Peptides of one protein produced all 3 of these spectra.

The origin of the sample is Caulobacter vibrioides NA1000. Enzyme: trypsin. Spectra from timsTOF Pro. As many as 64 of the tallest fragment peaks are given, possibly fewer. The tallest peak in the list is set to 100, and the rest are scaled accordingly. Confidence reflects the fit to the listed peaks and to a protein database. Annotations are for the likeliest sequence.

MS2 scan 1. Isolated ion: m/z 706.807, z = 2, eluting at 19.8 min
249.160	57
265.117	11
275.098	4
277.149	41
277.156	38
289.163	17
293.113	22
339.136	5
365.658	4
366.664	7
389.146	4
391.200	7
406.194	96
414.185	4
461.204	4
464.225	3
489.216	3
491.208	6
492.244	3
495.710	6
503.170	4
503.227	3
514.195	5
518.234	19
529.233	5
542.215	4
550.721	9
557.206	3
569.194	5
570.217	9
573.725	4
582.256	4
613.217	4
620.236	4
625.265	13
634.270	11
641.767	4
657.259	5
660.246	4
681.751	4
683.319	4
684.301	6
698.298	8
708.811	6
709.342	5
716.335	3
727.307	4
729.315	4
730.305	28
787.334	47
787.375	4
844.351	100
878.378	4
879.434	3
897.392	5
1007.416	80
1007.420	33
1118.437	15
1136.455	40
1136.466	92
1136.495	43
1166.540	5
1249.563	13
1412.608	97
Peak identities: [(249.160, "a2"), (265.117, "int. EY-CO"), (277.156, "b2"), (289.163, "y3"), (293.113, "int. EY"), (365.658, "y8++"), (406.194, "b3"), (461.204, "y5"), (518.234, "y6"), (625.265, "y13++"), (698.298, "precursor-NH3++"), (730.305, "y8"), (787.334, "y9"), (844.351, "y10"), (1007.416, "y11"), (1118.437, "y12-H2O"), (1136.455, "y12"), (1249.563, "y13"), (1412.608, "precursor")]
First choice: YIEYGGPDGGDGGR - 0.99

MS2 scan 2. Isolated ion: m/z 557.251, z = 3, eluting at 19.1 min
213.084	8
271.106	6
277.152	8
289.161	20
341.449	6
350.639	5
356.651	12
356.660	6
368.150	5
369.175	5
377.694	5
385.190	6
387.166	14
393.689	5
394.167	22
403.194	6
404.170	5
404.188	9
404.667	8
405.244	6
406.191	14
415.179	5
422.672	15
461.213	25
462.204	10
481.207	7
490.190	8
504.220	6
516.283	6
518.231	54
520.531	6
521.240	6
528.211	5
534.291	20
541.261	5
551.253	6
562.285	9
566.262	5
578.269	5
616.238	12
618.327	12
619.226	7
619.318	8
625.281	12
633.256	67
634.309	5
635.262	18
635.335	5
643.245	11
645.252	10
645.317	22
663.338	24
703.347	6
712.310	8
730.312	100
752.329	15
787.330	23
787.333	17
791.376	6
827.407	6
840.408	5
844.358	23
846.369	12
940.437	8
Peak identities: [(277.152, "int. YI"), (289.161, "y3"), (356.651, "y8-H2O++"), (387.166, "y4-NH3"), (394.167, "y9++"), (403.194, "b3-H2O"), (404.188, "y4"), (461.213, "y5"), (462.204, "b8-NH3++"), (504.220, "y11++"), (516.283, "b4-H2O"), (518.231, "y6"), (534.291, "b4"), (551.253, "precursor-H2O+++"), (616.238, "y7-NH3"), (625.281, "y13++"), (633.256, "y7"), (635.335, "a5"), (645.317, "b5-H2O"), (663.338, "b5"), (712.310, "y8-H2O"), (730.312, "y8"), (787.333, "y9"), (844.358, "y10"), (940.437, "b8")]
First choice: EKYIEYGGPDGGDGGR - 0.99

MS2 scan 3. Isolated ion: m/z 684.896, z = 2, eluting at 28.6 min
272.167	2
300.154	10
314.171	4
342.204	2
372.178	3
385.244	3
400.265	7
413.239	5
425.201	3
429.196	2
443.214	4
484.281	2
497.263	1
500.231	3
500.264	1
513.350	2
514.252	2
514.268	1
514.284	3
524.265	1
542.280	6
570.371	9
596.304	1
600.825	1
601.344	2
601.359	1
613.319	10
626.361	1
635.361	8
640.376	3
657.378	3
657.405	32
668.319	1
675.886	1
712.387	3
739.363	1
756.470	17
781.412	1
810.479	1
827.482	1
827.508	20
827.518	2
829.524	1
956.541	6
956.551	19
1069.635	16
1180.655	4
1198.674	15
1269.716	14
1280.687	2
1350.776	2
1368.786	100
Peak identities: [(300.154, "b3"), (314.171, "int. AEL"), (372.178, "int. ELE"), (385.244, "a4"), (400.265, "y3"), (413.239, "b4"), (443.214, "int. AELE"), (513.350, "y4"), (514.284, "a5"), (524.265, "b5-H2O"), (542.280, "b5"), (570.371, "y5"), (613.319, "b6"), (626.361, "y12-H2O++"), (635.361, "y12++"), (640.376, "y6-NH3"), (657.405, "y6"), (675.886, "precursor-H2O++"), (712.387, "b7"), (756.470, "y7"), (781.412, "b8-H2O"), (810.479, "y8-NH3"), (827.508, "y8"), (956.551, "y9"), (1069.635, "y10"), (1198.674, "y11"), (1269.716, "y12"), (1368.786, "precursor")]
First choice: VAELEAVSGIKPR - 0.99

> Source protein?
GTPase Obg/CgtA (cgtA, B8GYI7).

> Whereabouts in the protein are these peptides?
EKYIEYGGPDGGDGGR (26-41), YIEYGGPDGGDGGR (28-41), VAELEAVSGIKPR (294-306).

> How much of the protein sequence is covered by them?
Covered: 29 of 354 residues = 8%.